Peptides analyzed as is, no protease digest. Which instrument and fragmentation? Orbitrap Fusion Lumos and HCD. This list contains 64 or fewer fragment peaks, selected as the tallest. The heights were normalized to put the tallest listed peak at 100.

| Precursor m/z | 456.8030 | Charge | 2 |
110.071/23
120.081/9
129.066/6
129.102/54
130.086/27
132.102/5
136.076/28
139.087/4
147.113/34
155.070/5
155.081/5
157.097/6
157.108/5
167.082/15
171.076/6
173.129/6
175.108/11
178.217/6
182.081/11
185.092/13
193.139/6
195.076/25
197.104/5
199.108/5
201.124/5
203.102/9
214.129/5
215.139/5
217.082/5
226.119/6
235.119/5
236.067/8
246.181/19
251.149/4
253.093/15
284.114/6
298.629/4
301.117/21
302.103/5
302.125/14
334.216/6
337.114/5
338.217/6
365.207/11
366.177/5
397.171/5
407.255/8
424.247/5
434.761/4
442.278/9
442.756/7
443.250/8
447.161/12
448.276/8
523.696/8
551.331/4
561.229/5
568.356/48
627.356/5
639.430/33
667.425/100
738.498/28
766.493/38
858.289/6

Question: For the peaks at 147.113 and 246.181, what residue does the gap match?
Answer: Spacing 99.068 -> valine (V), residue mass 99.068.

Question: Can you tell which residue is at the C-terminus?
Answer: Lysine, written K.

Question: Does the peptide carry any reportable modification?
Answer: None to report.

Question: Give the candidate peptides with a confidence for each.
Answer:
1. GRIAVAVVK [98%]

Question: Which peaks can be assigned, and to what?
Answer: 667.425 = b7, 129.102 = y1-H2O, 568.356 = b6, 766.493 = b8, 147.113 = y1, 639.430 = a7, 738.498 = a8, 130.086 = y1-NH3, 246.181 = y2, 334.216 = b7 2+, 197.104 = b2-NH3, 214.129 = b2, 551.331 = b6-NH3

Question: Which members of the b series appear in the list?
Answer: b2, b6, b7 and b8.

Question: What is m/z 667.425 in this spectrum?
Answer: m/z 667.425 corresponds to b7, i.e. the first 7 residues (GRIAVAV), charge 1+.

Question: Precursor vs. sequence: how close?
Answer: We calculate m/z 456.8031, so the error is -0.2 ppm.